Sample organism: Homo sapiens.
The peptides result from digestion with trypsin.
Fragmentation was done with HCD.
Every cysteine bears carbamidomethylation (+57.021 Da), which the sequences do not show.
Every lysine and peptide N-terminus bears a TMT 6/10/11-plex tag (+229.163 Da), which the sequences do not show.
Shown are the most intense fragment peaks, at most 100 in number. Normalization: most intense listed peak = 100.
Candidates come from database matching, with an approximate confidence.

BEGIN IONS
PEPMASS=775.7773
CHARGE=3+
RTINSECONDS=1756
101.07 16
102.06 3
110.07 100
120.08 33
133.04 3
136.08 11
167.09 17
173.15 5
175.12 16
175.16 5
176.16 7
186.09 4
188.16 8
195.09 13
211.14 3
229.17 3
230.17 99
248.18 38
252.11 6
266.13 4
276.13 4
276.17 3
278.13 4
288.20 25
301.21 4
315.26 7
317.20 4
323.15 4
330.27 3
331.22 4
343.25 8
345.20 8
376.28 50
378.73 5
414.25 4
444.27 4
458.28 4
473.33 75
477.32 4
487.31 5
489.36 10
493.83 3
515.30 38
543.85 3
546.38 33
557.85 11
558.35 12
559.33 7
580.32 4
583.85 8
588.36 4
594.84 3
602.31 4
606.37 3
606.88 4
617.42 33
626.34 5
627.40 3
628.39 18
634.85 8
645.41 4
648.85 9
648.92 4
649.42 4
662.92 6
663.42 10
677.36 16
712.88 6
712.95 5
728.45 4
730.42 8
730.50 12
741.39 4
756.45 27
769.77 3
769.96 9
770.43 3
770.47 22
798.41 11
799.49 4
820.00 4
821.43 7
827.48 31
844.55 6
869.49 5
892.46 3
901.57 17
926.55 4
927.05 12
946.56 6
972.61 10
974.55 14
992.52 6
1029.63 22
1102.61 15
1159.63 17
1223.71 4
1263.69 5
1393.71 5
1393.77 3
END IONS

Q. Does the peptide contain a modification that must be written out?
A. No reportable modification.

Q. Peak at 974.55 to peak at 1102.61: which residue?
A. The gap equals 128.06 and corresponds to glutamine (Q), which has a residue mass of 128.06.

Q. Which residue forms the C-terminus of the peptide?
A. Lysine, symbol K.

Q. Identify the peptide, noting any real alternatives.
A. IGDLQAFQGHGAGNLAGLK - confident

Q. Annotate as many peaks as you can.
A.
immonium Q 101.07
immonium H 110.07
immonium F 120.08
int(GH-CO) 167.09
int(QG) 186.09
int(GH) 195.09
cleaved tag 230.17
int(GHG) 252.11
int(HGA) 266.13
int(FQ) 276.13
a(1) 315.26
int(QGH) 323.15
b(1) 343.25
y(1) 376.28
a(3) 487.31
y(2) 489.36
b(3) 515.30
y(3) 546.38
y(10)(2+) 583.85
y(4) 617.42
b(4) 628.39
b(10)(2+) 648.85
b(11)(2+) 677.36
b(12)(2+) 712.88
a(5) 728.45
y(5) 730.50
b(13)(2+) 741.39
b(5) 756.45
precursor-H2O(3+) 769.77
b(14)(2+) 798.41
a(6) 799.49
b(6) 827.48
y(6) 844.55
y(7) 901.57
a(7) 946.56
y(8) 972.61
b(7) 974.55
y(9) 1029.63
b(8) 1102.61
b(9) 1159.63
y(11) 1223.71